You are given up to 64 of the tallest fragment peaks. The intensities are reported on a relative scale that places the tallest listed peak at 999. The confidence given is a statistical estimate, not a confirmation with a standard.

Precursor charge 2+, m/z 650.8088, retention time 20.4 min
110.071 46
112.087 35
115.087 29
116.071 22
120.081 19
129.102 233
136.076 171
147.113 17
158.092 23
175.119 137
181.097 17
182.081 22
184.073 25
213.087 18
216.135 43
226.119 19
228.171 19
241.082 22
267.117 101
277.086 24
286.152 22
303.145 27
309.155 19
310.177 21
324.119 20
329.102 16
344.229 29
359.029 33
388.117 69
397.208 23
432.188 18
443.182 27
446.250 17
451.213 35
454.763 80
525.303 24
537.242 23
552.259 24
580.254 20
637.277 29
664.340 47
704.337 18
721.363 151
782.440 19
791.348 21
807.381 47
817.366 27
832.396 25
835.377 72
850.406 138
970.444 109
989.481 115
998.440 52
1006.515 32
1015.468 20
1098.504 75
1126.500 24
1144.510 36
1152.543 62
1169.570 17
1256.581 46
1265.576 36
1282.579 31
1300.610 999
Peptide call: MYREGPTYQR [confident]
PTMs: none; Molecular formula: C56H85N17O17S; Mass error: +0.0 ppm; Cleavages seen: 8 of 9; Protein: ETS translocation variant 1 (ETV1, P50549); Neutral mass: 1299.603 Da; Order not shown by the fragments: P6-T7
Assigned peaks: 175.119 -> y1, 664.340 -> y5, 721.363 -> y6, 850.406 -> y7, 1006.515 -> y8, 1169.570 -> y9, 451.213 -> b3, 580.254 -> b4, 637.277 -> b5, 835.377 -> b7, 998.440 -> b8, 1126.500 -> b9, 158.092 -> y1-NH3, 286.152 -> y2-NH3, 704.337 -> y6-NH3, 832.396 -> y7-H2O, 989.481 -> y8-NH3, 1152.543 -> y9-NH3, 817.366 -> b7-H2O, 267.117 -> a2, 552.259 -> a4, 807.381 -> a7, 970.444 -> a8, 1098.504 -> a9, 1300.610 -> parent, 112.087 -> imm. R-NH3, 136.076 -> imm. Y

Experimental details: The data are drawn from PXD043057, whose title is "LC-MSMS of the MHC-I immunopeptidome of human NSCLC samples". Source organism: Homo sapiens. Conditions of this sample: material: lung tumor tissue; clinical group: non-small cell lung carcinoma; extract: MHC class I immunoprecipitation (W6/32), eluted peptides. Proteolytic digestion was not part of the sample preparation. Instrument for these spectra: orbitrap.